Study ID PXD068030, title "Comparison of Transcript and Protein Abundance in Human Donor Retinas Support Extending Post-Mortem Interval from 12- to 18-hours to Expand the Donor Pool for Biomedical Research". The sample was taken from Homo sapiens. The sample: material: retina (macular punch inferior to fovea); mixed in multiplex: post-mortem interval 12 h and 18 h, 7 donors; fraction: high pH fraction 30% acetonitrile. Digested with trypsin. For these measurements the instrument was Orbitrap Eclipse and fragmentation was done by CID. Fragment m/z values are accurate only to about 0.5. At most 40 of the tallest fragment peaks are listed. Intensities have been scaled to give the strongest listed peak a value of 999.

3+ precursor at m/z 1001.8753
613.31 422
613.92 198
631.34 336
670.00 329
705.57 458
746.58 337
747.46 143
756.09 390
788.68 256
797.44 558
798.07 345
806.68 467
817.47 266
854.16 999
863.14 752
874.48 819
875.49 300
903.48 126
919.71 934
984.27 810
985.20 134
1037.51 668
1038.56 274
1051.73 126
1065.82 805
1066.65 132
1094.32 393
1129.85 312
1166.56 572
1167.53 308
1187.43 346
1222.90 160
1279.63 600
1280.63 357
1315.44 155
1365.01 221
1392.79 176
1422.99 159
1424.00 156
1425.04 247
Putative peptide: (tmtpro)-K(tmtpro)NQMDIATTLLEYGADANAVTR (0.99)
Modified residues: a TMTpro tag on the N-terminus and a TMTpro tag on K1; Formula: C117[13C]14H217N31[15N]4O42S; Monoisotopic mass: 3002.5992 Da; Error: +1.6 ppm; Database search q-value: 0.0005; Taxon: Homo sapiens; Measured neutral mass: 3002.604 Da; Order not fixed by the main ion series: K1-I6, N18-A19, T21-R22
Annotation:
m/z 613.31: b5++ or y6-H2O
m/z 631.34: y6
m/z 670.00: b6++
m/z 705.57: b7++
m/z 746.58: y7
m/z 756.09: b8++
m/z 798.07: y15++
m/z 806.68: b9++
m/z 817.47: y8
m/z 863.14: b10++
m/z 874.48: y9
m/z 875.49: y9 M+1
m/z 919.71: b11++
m/z 984.27: b12++
m/z 1037.51: y10
m/z 1038.56: y10 M+1
m/z 1065.82: b13++
m/z 1094.32: b14++
m/z 1129.85: b15++
m/z 1166.56: y11
m/z 1167.53: y11 M+1
m/z 1187.43: b16++
m/z 1222.90: b17++
m/z 1279.63: y12
m/z 1280.63: y12 M+1
m/z 1315.44: b19++
m/z 1365.01: b20++
m/z 1392.79: y13 or b7-NH3